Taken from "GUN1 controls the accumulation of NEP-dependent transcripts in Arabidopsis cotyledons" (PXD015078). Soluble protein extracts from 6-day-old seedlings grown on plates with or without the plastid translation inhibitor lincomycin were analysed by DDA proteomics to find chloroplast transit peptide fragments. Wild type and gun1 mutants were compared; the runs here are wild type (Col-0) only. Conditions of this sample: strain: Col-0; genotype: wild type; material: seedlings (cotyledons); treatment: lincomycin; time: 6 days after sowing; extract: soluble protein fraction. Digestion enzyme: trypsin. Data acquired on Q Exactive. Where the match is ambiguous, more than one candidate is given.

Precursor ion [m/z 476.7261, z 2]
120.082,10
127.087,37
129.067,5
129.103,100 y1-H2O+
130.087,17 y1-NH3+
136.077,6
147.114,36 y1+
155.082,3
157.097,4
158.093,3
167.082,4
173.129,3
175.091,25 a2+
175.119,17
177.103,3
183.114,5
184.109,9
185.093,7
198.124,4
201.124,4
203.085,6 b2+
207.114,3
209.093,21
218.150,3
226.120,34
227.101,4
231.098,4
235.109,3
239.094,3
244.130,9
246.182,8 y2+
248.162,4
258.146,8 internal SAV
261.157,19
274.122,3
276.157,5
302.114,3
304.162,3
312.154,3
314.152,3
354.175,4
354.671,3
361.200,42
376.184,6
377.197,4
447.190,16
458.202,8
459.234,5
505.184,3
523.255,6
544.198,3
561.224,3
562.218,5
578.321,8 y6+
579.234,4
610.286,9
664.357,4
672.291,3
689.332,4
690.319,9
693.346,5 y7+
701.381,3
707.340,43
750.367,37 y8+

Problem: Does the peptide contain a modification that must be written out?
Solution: Nope.

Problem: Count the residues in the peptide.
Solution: Length: 10 residues.

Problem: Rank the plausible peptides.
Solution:
1. AMGDSSSAVK 99%